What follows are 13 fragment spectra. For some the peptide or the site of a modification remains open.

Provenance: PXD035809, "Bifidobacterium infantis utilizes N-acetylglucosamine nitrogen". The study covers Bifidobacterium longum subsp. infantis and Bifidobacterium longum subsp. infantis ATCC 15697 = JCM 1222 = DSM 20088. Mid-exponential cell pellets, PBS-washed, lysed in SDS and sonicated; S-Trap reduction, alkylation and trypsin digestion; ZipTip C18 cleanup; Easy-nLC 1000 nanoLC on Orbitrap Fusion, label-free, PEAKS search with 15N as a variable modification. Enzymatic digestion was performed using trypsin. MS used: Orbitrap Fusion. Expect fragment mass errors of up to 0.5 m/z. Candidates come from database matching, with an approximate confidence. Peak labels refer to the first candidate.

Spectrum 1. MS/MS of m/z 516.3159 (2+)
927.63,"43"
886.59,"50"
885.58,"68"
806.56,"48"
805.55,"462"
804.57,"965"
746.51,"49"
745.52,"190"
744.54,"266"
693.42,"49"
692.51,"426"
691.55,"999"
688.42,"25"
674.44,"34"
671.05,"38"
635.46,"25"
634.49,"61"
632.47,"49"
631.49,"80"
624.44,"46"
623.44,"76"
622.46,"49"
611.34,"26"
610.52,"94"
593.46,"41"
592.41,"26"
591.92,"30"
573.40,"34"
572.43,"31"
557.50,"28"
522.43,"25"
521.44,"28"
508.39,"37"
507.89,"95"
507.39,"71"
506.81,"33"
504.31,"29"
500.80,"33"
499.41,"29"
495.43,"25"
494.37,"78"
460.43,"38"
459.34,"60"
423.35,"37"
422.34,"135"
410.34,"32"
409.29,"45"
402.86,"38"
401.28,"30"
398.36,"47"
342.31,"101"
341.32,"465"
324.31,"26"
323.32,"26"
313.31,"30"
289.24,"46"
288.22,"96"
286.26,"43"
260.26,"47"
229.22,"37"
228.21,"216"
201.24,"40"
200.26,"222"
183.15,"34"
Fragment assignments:
- y_3 +FQK, 422.34
- y_4 +V, 521.44
- y_5 +L, 634.49
- y_6 +G, 691.55
- y_7 +I, 804.57
- b_2 +NL, 228.21
- b_3 +I, 341.32
- b_4 +G, 398.36
- b_6 +LV, 610.52
- b_8 +FQ, 885.58
- y_6-NH3, 674.44
- b_3-H2O, 323.32
- b_5-NH3, 494.37
- b_6-H2O, 592.41
- b_6-NH3, 593.46
- a_2, 200.26
- a_3, 313.31
- y_3 isotope, 423.35
- b_5-NH3 isotope, 495.43
- b_6 isotope, 611.34
- y_5 isotope, 635.46
- y_6 isotope, 692.51
- y_7 isotope, 805.55
Proposed sequence: NLIGLVFQK
ID confidence: very strong
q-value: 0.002
From protein: ABC transporter related (Blon_0201, B7GTA7)

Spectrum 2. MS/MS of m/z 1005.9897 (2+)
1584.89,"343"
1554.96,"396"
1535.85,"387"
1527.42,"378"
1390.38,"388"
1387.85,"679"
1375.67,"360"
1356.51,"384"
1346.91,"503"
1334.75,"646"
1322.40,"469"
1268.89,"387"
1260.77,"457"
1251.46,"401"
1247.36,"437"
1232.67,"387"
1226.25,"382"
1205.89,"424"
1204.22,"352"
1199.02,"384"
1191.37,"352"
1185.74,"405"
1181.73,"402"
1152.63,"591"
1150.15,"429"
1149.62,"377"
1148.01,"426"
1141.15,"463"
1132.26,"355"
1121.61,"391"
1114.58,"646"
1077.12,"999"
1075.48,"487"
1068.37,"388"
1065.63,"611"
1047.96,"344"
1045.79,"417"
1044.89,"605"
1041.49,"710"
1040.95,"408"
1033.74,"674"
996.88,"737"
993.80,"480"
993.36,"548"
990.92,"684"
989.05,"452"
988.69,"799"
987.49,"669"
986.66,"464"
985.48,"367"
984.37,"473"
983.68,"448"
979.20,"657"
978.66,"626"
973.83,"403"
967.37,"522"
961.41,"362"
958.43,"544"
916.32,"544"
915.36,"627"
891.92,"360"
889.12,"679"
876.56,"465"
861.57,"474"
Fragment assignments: nothing assigned
Proposed sequence: unidentified

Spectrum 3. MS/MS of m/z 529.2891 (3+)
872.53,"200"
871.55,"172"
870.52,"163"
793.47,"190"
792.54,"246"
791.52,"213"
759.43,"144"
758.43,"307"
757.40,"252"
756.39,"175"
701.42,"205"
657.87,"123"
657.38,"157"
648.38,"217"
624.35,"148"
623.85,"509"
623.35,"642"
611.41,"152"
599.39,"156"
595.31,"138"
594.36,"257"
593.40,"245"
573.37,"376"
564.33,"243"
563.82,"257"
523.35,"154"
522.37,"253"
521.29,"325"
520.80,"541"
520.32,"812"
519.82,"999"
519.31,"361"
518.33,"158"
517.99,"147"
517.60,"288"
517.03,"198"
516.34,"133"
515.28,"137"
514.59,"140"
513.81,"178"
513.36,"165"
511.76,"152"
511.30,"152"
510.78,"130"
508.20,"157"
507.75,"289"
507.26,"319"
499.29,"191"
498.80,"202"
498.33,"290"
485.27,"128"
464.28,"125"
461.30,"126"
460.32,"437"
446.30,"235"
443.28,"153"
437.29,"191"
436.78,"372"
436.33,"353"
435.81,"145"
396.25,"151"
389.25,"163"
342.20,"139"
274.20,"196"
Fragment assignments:
- y_2 +VR, 274.20
- y_3 +D, 389.25
- y_4 +A, 460.32
- y_5 +L, 573.37
- y_6 +Q, 701.42
- b_9²⁺, 507.26
- b_10²⁺ +L, 563.82
- b_8²⁺ or y_4-NH3, 443.28
- b_5 or b_11²⁺, 599.39
- y_4 isotope, 461.30
Proposed sequence: KLEDLNATQLADVR
ID confidence: strong
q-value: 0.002
From protein: ABC transporter related (Blon_0201, B7GTA7)

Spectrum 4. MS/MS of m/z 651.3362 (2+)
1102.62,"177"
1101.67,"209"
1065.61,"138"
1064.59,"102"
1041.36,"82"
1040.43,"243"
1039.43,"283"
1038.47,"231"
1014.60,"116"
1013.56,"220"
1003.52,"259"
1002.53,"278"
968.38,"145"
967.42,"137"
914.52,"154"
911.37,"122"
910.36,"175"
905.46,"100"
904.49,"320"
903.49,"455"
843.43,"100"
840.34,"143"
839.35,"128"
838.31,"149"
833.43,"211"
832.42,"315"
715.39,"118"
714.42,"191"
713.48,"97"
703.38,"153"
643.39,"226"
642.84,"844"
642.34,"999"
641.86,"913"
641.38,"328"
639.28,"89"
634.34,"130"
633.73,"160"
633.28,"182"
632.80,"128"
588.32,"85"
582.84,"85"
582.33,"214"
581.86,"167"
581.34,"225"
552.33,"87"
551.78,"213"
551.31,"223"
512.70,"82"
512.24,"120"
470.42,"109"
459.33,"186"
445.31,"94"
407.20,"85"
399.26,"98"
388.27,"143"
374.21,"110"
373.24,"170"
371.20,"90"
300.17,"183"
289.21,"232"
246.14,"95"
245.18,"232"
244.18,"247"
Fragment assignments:
- y_2 +NR, 289.21
- y_3 +V, 388.27
- y_4 +A, 459.33
- y_5 +E, 588.32
- y_6 +D, 703.38
- y_7 +E, 832.42
- y_8 +A, 903.49
- y_9 +V, 1002.53
- y_10 +V, 1101.67
- y_10²⁺, 551.31
- b_3 +TVV, 300.17
- b_4 +V, 399.26
- b_5 +A, 470.42
- b_7 +ED, 714.42
- b_8 +E, 843.43
- b_9 +A, 914.52
- b_10 +V, 1013.56
- b_6-H2O, 581.34
- parent-H2O²⁺, 642.34
- y_7 isotope, 833.43
- y_8 isotope, 904.49
- b_10 isotope, 1014.60
- y_10 isotope, 1102.62
Proposed sequence: TVVVAEDEAVNR
ID confidence: very strong
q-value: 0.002
From protein: Response regulator receiver and ANTAR domain protein (Blon_1744, B7GSY9)

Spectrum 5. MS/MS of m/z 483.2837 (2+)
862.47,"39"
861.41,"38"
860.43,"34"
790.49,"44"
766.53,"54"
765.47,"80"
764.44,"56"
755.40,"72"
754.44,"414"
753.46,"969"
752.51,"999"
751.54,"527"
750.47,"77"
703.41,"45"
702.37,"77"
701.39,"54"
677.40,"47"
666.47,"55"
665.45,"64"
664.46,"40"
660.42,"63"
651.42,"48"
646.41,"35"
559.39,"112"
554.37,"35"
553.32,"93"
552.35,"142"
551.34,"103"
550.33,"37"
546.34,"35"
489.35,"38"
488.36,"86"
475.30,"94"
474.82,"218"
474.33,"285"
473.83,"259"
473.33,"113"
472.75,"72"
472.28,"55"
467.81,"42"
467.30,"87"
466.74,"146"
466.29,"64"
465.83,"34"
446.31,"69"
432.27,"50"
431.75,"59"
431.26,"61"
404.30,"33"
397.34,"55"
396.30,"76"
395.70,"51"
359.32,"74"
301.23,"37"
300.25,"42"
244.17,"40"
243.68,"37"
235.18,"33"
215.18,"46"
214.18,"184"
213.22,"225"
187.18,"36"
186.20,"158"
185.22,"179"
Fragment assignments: nothing assigned
Proposed sequence: unknown

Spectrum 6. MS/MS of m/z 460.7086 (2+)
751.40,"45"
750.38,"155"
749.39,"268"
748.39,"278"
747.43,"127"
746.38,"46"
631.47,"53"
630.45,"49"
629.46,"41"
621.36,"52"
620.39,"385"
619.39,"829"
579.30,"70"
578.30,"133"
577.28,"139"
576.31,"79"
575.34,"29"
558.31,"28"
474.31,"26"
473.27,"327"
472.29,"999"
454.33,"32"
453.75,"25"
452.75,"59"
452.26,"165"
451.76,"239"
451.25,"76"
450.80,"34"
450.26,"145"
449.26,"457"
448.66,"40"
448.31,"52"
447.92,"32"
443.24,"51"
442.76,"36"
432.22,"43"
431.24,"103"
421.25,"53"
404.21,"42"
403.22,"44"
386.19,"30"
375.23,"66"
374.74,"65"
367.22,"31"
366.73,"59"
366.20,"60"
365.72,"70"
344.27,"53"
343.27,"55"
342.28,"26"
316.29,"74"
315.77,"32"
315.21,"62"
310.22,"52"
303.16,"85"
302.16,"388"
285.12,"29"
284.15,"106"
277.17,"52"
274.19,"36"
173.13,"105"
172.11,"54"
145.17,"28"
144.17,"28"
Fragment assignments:
- y_3 +AER, 375.23
- y_4 +P, 472.29
- y_5 +F, 619.39
- y_6 +E, 748.39
- b_2 +DG, 173.13
- b_3 +E, 302.16
- b_4 +F, 449.26
- b_7 +PAE, 746.38
- y_4-H2O, 454.33
- b_3-H2O, 284.15
- b_4-H2O, 431.24
- a_2, 145.17
- a_3, 274.19
- a_4, 421.25
- parent-H2O²⁺, 451.76
- b_4 isotope, 450.26
- y_4 isotope, 473.27
- y_5 isotope, 620.39
Proposed sequence: DGEFPAER
ID confidence: strong
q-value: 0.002
From protein: Aminopeptidase N (Blon_2032, B7GUF3)

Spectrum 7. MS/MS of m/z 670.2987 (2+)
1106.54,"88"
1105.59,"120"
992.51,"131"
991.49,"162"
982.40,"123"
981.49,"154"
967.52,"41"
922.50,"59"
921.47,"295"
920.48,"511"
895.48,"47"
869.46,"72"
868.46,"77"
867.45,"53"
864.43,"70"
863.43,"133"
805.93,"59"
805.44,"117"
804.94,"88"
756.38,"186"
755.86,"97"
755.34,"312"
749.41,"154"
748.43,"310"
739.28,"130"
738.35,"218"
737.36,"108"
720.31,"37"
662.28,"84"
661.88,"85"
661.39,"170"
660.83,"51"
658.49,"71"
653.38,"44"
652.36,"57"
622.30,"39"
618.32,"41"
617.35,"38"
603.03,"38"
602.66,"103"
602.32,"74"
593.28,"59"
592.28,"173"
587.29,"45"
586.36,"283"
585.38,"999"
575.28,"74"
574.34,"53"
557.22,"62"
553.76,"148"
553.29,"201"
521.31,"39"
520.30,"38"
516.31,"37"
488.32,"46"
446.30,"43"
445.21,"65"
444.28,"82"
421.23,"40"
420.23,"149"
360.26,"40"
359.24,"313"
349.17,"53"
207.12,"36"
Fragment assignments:
- y_3 +PSR, 359.24
- y_4 +E, 488.32
- y_5 +P, 585.38
- y_6 +Y, 748.43
- y_7 +D, 863.43
- y_8 +G, 920.48
- y_9 +A, 991.49
- y_10 +N, 1105.59
- y_10²⁺, 553.29
- b_3 +SFN, 349.17
- b_4 +A, 420.23
- b_6 +GD, 592.28
- b_7 +Y, 755.34
- b_9 +PE, 981.49
- b_6-H2O, 574.34
- b_6-NH3, 575.28
- b_7-H2O, 737.36
- b_7-NH3, 738.35
- a_2, 207.12
- parent-H2O²⁺, 661.39
- y_3 isotope, 360.26
- b_4 isotope, 421.23
- y_5 isotope, 586.36
- b_6 isotope, 593.28
- b_7-NH3 isotope, 739.28
- y_6 isotope, 749.41
- y_7 isotope, 864.43
- y_8 isotope, 921.47
- b_9 isotope, 982.40
- y_10 isotope, 1106.54
Proposed sequence: SFNAGDYPEPSR
ID confidence: very strong
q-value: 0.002
From protein: FeS assembly protein SufD (Blon_1593, B7GS92)

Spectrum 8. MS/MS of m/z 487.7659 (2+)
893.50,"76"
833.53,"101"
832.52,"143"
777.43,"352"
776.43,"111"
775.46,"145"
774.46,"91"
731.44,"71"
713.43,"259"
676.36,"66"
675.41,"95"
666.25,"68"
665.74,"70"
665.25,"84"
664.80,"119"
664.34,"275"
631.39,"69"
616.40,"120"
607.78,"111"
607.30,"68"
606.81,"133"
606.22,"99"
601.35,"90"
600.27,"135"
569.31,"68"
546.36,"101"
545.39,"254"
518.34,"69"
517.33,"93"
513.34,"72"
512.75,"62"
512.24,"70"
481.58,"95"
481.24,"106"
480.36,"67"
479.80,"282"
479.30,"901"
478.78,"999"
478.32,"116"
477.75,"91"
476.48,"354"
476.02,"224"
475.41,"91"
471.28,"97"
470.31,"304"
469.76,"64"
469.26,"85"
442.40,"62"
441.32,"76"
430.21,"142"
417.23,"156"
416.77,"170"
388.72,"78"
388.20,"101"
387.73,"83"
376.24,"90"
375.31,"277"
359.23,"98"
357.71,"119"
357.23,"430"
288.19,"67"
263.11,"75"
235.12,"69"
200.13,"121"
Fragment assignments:
- y_2 +LR, 288.19
- y_3 +S, 375.31
- y_5 +GI, 545.39
- y_6 +A, 616.40
- y_7 +D, 731.44
- y_8 +T, 832.52
- y_8²⁺, 416.77
- b_4, 359.23
- b_5 +A, 430.21
- b_7 +GI, 600.27
- y_4-H2O, 470.31
- y_7-H2O, 713.43
- b_6-H2O, 469.26
- y_3-H2O or y_7-H2O²⁺, 357.23
- parent-H2O²⁺, 478.78
- y_3 isotope, 376.24
- y_5 isotope, 546.36
Proposed sequence: AATDAGISLR
ID confidence: strong
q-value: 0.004
From protein: 4-hydroxy-3-methylbut-2-en-1-yl diphosphate synthase (flavodoxin) (ispG, Q8G7Y6)

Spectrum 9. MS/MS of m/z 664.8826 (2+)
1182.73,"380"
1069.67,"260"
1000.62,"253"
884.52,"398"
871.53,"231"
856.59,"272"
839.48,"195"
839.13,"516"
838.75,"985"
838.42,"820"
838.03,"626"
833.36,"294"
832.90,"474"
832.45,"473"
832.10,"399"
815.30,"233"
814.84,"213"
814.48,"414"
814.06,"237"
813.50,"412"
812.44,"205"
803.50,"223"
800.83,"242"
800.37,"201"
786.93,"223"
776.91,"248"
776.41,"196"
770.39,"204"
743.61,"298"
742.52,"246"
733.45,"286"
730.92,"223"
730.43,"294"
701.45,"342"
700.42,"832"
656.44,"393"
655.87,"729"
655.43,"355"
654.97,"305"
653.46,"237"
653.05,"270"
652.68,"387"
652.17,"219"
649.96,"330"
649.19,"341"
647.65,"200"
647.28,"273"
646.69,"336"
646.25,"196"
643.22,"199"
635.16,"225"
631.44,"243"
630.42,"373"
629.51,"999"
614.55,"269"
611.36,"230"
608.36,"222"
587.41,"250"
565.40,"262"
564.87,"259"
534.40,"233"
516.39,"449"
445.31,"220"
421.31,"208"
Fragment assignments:
- y_4, 445.31
- y_5 +A, 516.39
- y_6 +I, 629.51
- y_7 +I, 742.52
- y_8 +N, 856.59
- b_5, 587.41
- b_6 +I, 700.42
- b_7 +I, 813.50
- b_8 +A, 884.52
- b_10 +NA, 1069.67
- b_11 +L, 1182.73
- parent-H2O²⁺, 655.87
- y_6 isotope, 630.42
- b_6 isotope, 701.45
Proposed sequence: (pyro)-QLFTNIIANALK
ID confidence: strong
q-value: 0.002
From protein: Sensor-like histidine kinase SenX3 (Blon_1763, B7GT08)

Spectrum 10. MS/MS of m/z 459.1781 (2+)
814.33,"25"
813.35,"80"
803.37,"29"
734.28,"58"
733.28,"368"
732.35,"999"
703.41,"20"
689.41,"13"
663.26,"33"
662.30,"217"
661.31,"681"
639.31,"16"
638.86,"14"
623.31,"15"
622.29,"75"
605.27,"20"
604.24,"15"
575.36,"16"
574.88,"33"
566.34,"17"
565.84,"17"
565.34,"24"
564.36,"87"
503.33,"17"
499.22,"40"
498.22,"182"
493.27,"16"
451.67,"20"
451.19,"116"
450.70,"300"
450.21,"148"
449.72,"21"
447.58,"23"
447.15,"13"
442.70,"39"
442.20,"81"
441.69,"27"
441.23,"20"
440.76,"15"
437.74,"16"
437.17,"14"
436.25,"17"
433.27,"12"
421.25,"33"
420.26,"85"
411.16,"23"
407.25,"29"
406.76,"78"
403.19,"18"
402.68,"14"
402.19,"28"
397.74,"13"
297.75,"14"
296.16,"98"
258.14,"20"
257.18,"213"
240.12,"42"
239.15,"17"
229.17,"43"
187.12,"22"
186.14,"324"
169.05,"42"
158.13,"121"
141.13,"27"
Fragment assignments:
- y_2 +C[+45.9877]K, 296.16
- y_3 +D, 411.16
- y_4 +S, 498.22
- y_5 +Y, 661.31
- y_6 +A, 732.35
- y_7 +A, 803.37
- b_2 +NA, 186.14
- b_3 +A, 257.18
- b_4 +Y, 420.26
- b_6 +SD, 622.29
- b_2-NH3, 169.05
- b_3-NH3, 240.12
- a_2, 158.13
- a_3, 229.17
- parent-H2O²⁺, 450.21
- b_4 isotope, 421.25
- y_4 isotope, 499.22
- b_6 isotope, 623.31
- y_5 isotope, 662.30
- y_6 isotope, 733.28
Proposed sequence: NAAYSDC[+45.9877]K
ID confidence: strong
From protein: Transaldolase (tal, B7GQV5)

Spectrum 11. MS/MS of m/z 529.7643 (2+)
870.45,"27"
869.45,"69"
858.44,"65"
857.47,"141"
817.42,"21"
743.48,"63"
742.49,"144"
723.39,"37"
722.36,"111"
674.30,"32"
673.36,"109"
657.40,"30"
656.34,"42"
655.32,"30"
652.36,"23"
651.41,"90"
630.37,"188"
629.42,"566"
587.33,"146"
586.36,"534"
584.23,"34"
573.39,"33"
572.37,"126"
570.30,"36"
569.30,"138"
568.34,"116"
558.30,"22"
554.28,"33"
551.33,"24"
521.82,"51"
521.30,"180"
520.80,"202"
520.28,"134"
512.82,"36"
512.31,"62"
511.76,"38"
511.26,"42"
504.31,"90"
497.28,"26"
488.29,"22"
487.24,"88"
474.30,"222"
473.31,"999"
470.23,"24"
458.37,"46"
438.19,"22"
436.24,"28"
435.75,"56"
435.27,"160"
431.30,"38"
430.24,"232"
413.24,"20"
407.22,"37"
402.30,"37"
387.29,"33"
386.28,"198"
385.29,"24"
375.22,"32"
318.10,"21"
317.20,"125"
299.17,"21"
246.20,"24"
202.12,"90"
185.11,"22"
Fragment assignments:
- y_3 +PNR, 386.28
- y_4 +S, 473.31
- y_5 +V, 572.37
- y_6 +G, 629.42
- y_7 +L, 742.49
- y_8 +D, 857.47
- b_2 +NS, 202.12
- b_3 +D, 317.20
- b_4 +L, 430.24
- b_5 +G, 487.24
- b_6 +V, 586.36
- b_7 +S, 673.36
- y_5-H2O, 554.28
- b_2-NH3, 185.11
- b_3-H2O, 299.17
- b_4-NH3, 413.24
- b_5-NH3, 470.23
- b_6-H2O, 568.34
- b_6-NH3, 569.30
- b_7-H2O, 655.32
- b_7-NH3, 656.34
- a_4, 402.30
- a_6, 558.30
- parent-H2O²⁺, 520.80
- y_3 isotope, 387.29
- b_4 isotope, 431.30
- y_4 isotope, 474.30
- b_5 isotope, 488.29
- b_6-NH3 isotope, 570.30
- y_5 isotope, 573.39
- b_6 isotope, 587.33
- y_6 isotope, 630.37
- b_7 isotope, 674.30
- y_7 isotope, 743.48
- y_8 isotope, 858.44
Proposed sequence: NSDLGVSPNR
ID confidence: strong
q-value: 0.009
From protein: Ribosome-recycling factor (frr, B7GQS1)

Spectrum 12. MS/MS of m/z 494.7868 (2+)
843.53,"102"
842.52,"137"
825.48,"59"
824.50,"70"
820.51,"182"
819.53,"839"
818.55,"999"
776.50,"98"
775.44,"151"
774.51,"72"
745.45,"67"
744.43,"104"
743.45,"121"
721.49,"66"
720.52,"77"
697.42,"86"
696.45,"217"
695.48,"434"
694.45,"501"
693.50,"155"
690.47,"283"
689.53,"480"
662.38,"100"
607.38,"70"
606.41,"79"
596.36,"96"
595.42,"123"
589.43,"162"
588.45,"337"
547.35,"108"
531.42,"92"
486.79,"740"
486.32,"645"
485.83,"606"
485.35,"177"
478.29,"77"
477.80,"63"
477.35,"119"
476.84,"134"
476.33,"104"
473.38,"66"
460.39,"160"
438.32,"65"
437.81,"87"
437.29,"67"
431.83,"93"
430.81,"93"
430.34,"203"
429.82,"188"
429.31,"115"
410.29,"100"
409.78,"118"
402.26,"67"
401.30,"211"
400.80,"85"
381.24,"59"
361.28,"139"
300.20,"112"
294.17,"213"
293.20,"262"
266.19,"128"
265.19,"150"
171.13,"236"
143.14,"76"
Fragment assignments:
- y_4, 460.39
- y_5 +A, 531.42
- y_6 +G, 588.45
- y_7 +T, 689.53
- y_8 +E, 818.55
- y_8²⁺, 409.78
- b_2 +AV, 171.13
- b_3 +E, 300.20
- b_4 +T, 401.30
- b_9, 842.52
- b_9-H2O, 824.50
- a_2, 143.14
- a_5, 430.34
- parent-H2O²⁺, 485.83
- b_4 isotope, 402.26
- y_6 isotope, 589.43
- y_7 isotope, 690.47
Proposed sequence: AVETGASLLK
ID confidence: strong
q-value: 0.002
From protein: Histidine--tRNA ligase (hisS, B7GPS9)

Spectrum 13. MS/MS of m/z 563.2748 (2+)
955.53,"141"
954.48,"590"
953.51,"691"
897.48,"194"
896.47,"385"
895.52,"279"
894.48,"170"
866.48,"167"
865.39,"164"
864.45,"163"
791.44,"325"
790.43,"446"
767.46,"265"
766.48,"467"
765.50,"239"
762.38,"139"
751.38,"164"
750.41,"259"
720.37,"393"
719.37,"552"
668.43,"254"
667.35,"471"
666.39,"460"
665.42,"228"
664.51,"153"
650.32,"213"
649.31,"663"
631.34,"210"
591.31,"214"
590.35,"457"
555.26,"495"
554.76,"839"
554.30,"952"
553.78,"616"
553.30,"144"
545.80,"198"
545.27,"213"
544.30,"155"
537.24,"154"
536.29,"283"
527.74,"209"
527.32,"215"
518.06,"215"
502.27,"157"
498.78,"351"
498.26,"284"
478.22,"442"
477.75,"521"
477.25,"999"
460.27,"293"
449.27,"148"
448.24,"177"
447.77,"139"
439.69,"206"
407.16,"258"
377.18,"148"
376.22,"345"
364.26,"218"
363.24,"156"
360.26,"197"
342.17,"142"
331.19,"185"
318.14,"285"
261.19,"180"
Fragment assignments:
- y_2 +NK, 261.19
- y_3 +D, 376.22
- y_4 +T, 477.25
- y_5 +I, 590.35
- y_6 +E, 719.37
- y_6²⁺, 360.26
- y_7 +A, 790.43
- y_8 +Y, 953.51
- b_4, 407.16
- b_5 +E, 536.29
- b_6 +I, 649.31
- b_7 +T, 750.41
- b_8 +D, 865.39
- y_4-NH3, 460.27
- b_3-H2O, 318.14
- b_6-H2O, 631.34
- parent-H2O²⁺, 554.30
- y_5 isotope, 591.31
- b_6 isotope, 650.32
- b_7 isotope, 751.38
Proposed sequence: ATYAEITDNK
ID confidence: very strong
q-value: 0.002
From protein: ATP-dependent zinc metalloprotease FtsH (ftsH, B7GP50)